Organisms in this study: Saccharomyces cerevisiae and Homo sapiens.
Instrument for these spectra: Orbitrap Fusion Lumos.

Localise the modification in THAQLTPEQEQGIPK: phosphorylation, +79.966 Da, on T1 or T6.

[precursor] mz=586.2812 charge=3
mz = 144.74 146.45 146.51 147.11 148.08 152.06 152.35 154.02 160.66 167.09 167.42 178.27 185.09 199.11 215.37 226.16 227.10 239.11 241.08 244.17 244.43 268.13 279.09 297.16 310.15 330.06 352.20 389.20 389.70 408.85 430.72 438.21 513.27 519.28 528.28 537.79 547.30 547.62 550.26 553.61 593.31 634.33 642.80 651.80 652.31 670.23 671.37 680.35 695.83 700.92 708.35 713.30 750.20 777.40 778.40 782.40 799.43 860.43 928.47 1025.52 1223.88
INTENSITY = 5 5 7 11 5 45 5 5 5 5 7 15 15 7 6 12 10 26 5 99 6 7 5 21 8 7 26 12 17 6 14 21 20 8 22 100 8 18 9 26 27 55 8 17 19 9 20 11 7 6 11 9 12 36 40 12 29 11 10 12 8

The site that agrees with b2 at 239.11, b3 at 310.15 and b4 at 438.21 is T6 and not T1. Assigned site T6: THAQLT(+79.97)PEQEQGIPK.

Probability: 0.99
Assignments: [(147.11, "y1"), (244.17, "y2"), (671.37, "y6"), (799.43, "y7"), (928.47, "y8"), (1025.52, "y9"), (513.27, "y9²⁺"), (239.11, "b2"), (310.15, "b3"), (438.21, "b4"), (226.16, "y2-H2O"), (782.40, "y7-NH3"), (634.33, "b6-H3PO4"), (860.43, "b8-H3PO4"), (430.72, "b8-H3PO4²⁺"), (651.80, "b12-H3PO4²⁺"), (708.35, "b13-H3PO4²⁺"), (652.31, "b12-H3PO4²⁺ iso1")]